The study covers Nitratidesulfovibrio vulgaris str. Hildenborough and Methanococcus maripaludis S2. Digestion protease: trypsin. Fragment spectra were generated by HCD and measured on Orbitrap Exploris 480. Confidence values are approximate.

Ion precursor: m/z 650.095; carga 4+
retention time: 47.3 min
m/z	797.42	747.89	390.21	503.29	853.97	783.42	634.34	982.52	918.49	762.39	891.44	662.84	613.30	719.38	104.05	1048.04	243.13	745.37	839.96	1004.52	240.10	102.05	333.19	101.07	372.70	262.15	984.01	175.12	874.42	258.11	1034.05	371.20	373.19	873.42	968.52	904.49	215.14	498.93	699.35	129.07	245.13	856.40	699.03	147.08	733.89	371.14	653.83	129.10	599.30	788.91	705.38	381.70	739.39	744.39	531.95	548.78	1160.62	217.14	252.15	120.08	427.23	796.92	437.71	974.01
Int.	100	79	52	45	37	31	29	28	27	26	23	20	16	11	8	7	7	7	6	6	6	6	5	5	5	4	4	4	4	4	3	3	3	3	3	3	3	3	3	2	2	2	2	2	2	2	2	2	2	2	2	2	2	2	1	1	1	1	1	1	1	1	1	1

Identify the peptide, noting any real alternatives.
VRTPRENENEVLGVIEQMLGASR (0.99)

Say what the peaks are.
101.07 (imm(Q)) | 102.05 (imm(E)) | 104.05 (imm(M)) | 129.07 (int. GA) | 175.12 (y1) | 215.14 (int. IE-CO) | 240.10 (int. EQ-H2O) | 243.13 (int. IE) | 245.13 (y2-NH3) | 252.15 (y5^2) | 258.11 (int. EQ) | 262.15 (y2) | 333.19 (y3) | 371.20 (int. IEQ) | 372.70 (y7-H2O^2) | 373.19 (int. QML) | 381.70 (y7^2) | 390.21 (y4) | 437.71 (y8-NH3^2) | 498.93 (b13^3) | 503.29 (y5) | 531.95 (b14^3) | 548.78 (b9^2) | 613.30 (b10^2) | 634.34 (y6) | 653.83 (b11-H2O^2) | 662.84 (b11^2) | 699.03 (b18^3) | 719.38 (b12^2) | 744.39 (y7-H2O) | 745.37 (y7-NH3) | 747.89 (b13^2) | 762.39 (y7) | 788.91 (b14-NH3^2) | 797.42 (b14^2) | 853.97 (b15^2) | 873.42 (y8-H2O) | 874.42 (y8-NH3) | 891.44 (y8) | 918.49 (b16^2) | 974.01 (b17-NH3^2) | 982.52 (b8) | 1004.52 (y9) | 1048.04 (b18^2) | 1160.62 (y11)